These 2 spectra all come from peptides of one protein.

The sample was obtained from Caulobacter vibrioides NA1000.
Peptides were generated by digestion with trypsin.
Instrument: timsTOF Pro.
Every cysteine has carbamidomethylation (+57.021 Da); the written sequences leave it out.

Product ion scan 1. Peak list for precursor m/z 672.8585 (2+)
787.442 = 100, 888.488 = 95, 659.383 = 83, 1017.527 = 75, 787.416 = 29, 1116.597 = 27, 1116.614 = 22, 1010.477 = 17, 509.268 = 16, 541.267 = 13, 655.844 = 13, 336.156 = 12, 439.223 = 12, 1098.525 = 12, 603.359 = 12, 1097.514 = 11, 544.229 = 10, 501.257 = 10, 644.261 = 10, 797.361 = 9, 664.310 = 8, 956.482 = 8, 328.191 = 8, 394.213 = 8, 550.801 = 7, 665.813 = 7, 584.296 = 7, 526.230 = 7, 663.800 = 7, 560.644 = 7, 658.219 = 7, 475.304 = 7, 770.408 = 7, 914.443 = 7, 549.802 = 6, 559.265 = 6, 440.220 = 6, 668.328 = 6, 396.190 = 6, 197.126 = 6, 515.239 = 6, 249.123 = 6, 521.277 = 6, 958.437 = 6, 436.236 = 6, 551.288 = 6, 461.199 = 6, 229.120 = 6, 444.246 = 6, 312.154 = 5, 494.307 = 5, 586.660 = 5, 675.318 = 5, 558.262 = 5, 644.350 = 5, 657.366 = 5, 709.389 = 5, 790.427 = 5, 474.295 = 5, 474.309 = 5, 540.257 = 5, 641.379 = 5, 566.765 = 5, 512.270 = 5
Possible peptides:
1) EVVQ(deam)TQGQSLVR - 0.99
Assignments: y7 (787.442); y8 (888.488); y6 (659.383); y9 (1017.527); y10 (1116.597); y9++ (509.268); b4-H2O (439.223); b3 (328.191); y7-NH3 (770.408); y10-H2O++ (549.802); b6-H2O (668.328); b9 (958.437); y8-NH3++ (436.236); b2 (229.120); y4 (474.309); b5-H2O (540.257); y6-H2O (641.379)

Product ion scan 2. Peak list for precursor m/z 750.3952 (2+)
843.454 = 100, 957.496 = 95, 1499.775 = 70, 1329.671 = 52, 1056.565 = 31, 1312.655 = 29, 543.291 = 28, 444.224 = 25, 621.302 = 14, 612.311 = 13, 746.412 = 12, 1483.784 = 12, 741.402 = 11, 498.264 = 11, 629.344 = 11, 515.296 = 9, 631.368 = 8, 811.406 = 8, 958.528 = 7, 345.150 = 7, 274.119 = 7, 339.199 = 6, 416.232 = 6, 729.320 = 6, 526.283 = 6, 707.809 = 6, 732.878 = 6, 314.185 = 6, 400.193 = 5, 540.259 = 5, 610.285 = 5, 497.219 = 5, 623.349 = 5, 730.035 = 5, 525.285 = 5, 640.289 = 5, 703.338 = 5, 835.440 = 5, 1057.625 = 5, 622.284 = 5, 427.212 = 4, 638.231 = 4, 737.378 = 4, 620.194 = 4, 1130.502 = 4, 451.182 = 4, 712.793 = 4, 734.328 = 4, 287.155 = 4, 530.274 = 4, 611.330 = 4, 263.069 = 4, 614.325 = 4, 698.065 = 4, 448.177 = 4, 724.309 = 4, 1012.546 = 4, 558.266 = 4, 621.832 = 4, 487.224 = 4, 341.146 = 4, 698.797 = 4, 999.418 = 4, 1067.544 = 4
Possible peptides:
1) VASWVNPDQTLAAK - 0.99
Assignments: y8 (843.454); y9 (957.496); p (1499.775); y12 (1329.671); y10 (1056.565); y12-NH3 (1312.655); b5 (543.291); b4 (444.224); y7 (746.412); p-H2O++ (741.402); a5 (515.296); y6 (631.368); internal-SW (274.119); b5-H2O (525.285); y11++ (621.832); internal-PDQ (341.146)

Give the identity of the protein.
Poly(3-hydroxyalkanoate) polymerase (CCNA_01444, A0A0H3C9D4).

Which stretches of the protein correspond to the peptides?
EVVQTQGQSLVR (253-264), VASWVNPDQTLAAK (361-374).

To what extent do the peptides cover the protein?
4% of the protein: 26 of 672 residues.